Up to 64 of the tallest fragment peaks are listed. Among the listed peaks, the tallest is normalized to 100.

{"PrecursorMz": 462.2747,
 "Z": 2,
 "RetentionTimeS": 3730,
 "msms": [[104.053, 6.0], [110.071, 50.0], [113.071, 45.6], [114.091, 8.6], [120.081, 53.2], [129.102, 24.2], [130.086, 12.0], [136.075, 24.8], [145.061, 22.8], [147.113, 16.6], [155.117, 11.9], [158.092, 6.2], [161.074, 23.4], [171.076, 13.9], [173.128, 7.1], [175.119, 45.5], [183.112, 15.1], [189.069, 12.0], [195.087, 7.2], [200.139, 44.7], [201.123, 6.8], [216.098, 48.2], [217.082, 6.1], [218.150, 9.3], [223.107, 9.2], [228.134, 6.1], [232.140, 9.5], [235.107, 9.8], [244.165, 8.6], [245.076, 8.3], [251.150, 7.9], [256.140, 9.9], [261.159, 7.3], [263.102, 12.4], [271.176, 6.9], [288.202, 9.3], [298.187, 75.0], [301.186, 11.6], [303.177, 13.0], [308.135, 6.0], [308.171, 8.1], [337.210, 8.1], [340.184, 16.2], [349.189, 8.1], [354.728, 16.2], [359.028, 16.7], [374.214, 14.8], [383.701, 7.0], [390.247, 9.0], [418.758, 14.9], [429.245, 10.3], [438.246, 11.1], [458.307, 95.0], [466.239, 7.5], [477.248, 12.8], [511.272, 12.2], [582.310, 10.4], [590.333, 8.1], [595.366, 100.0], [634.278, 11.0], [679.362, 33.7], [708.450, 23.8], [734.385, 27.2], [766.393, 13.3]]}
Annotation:
175.119,y1 +R
288.202,y2 +L
458.307,y4 +GL
595.366,y5 +H
298.187,y5++
708.450,y6 +L
354.728,y6++
390.247,y7++ +A
418.758,y8++ +G
145.061,b2 +SG
216.098,b3 +A
466.239,b5 +LH
158.092,y1-NH3
271.176,y2-NH3
438.246,a5
195.087,internal HG
251.150,internal LH
308.171,internal LHG
110.071,Imm-H
Proposed sequence: SGALHGLLR - almost certain
Chemical formula: C40H70N14O11
Calculated monoisotopic mass: 922.5348 Da
Precursor mass error: -0.0 ppm
Share of listed intensity explained: 46%

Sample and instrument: The digestion used trypsin.